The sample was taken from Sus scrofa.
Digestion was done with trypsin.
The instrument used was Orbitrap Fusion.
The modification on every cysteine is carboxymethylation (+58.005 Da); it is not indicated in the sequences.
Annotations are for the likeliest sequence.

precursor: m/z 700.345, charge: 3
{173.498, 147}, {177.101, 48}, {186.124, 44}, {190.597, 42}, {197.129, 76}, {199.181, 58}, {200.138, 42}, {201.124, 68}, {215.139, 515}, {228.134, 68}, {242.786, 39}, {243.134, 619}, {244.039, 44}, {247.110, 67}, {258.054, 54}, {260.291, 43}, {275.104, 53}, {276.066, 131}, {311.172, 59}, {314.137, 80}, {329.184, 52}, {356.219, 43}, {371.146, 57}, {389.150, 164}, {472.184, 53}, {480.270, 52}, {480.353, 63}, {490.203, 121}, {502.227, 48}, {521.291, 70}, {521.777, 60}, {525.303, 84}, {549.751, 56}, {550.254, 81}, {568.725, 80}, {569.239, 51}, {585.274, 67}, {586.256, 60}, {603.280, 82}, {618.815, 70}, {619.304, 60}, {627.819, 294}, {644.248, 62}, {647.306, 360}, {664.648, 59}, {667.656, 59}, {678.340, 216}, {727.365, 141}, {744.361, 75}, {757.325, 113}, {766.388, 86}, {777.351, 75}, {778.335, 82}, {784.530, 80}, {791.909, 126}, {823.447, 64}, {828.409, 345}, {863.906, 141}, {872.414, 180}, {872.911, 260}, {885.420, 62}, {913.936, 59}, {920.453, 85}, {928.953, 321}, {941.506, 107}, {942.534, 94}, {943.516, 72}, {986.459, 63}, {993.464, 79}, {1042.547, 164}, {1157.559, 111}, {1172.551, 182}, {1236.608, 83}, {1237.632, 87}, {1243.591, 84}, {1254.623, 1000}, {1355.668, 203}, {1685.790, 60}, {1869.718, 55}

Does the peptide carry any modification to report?
No, none.

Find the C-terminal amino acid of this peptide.
K = lysine.

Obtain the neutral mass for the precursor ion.
2098.013 Da, calculated as (m/z − 1.00728) × 3.

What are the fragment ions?
525.303 [y4], 727.365 [y6 +SD], 828.409 [y7 +T], 941.506 [y8 +L], 1042.547 [y9 +T], 521.777 [y9(2+)], 1157.559 [y10 +D], 1254.623 [y11 +P], 627.819 [y11(2+)], 1355.668 [y12 +T], 678.340 [y12(2+)], 791.909 [y14(2+) +NL], 872.414 [y15(2+) +C], 928.953 [y16(2+) +I], 993.464 [y17(2+) +E], 243.134 [b2 +LE], 356.219 [b3 +I], 744.361 [b6 +CNL], 1236.608 [y11-H2O], 618.815 [y11-H2O(2+)], 619.304 [y11-NH3(2+)], 863.906 [y15-NH3(2+)], 920.453 [y16-NH3(2+)], 215.139 [a2], 228.134 [NL internal], 247.110 [IC-CO internal], 275.104 [IC internal], 276.066 [CN internal], 311.172 [NLT-H2O internal], 314.137 [TPD internal], 329.184 [NLT internal], 389.150 [ICN internal], 872.911 [y15(2+) 13C]

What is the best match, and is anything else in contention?
LEICNLTPDTLTSDSYKK 0.99

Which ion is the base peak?
The signal at m/z 1254.623 corresponds to y11, namely the last 11 residues (PDTLTSDSYKK), charge 1+.